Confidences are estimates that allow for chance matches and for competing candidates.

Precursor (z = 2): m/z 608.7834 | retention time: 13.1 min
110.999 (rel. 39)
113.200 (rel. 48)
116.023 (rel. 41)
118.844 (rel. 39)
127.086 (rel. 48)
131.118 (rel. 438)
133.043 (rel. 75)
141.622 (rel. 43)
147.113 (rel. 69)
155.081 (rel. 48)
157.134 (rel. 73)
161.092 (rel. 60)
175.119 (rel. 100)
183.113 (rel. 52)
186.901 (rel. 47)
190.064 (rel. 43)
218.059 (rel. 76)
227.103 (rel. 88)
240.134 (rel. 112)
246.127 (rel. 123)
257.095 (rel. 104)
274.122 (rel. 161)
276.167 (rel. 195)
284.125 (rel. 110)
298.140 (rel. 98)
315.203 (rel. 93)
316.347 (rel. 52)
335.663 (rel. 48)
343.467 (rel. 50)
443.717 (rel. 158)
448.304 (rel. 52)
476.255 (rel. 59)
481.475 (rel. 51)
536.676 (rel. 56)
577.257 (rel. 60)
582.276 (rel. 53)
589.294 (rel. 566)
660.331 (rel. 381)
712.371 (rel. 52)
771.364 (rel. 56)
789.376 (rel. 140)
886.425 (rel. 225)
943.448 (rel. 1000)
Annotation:
y1: 175.119
y2: 276.167
y5: 589.294
y6: 660.331
y7: 789.376
y8: 886.425
y8²⁺: 443.717
y9: 943.448
b2: 274.122
y7-H2O: 771.364
a2: 246.127
internal-GP-CO: 127.086
internal-GP: 155.081
internal-C[+57.0215]G-CO: 190.064
internal-C[+57.0215]G: 218.059
internal-PE: 227.103
internal-GPE: 284.125
internal-PEA: 298.140
Imm-C(cam): 133.043
Assignment: LC[+57.0215]GPEAPSETR (99%)
Molecular formula: C49H81N15O19S
Share of listed intensity explained: 67%
Order not fixed by the main ion series: L1-C2, P7-E9

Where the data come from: Protease for the digest: trypsin. The mass spectrometer used for acquisition was Q Exactive.